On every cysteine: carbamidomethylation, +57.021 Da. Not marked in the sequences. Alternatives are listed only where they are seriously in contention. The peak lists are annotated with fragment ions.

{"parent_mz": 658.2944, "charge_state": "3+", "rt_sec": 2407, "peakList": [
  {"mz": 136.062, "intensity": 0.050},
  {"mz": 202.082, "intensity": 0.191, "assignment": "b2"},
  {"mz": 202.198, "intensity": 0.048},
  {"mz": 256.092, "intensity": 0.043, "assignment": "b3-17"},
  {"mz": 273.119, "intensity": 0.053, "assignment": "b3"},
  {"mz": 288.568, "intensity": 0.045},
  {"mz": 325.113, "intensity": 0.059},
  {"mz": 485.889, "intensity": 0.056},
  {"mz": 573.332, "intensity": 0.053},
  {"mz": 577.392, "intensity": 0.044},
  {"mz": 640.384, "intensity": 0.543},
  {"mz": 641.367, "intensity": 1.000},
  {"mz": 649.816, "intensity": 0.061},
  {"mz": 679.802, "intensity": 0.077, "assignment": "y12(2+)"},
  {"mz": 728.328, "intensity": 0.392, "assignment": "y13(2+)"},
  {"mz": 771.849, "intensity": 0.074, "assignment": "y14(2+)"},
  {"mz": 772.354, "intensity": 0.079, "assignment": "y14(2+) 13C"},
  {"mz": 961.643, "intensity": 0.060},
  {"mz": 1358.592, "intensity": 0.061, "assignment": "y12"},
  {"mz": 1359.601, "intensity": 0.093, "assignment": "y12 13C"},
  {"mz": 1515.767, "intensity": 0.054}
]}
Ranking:
1) SNASASPPSGCPMHEGKMK, probability 90%
Mods: only the fixed ones | Elemental formula: C79H129N25O28S3 | Cleavage: one end was not made by the enzyme

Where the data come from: The study covers Homo sapiens and Mus musculus. The sample was digested using trypsin. Measurements were performed with Q Exactive as the instrument.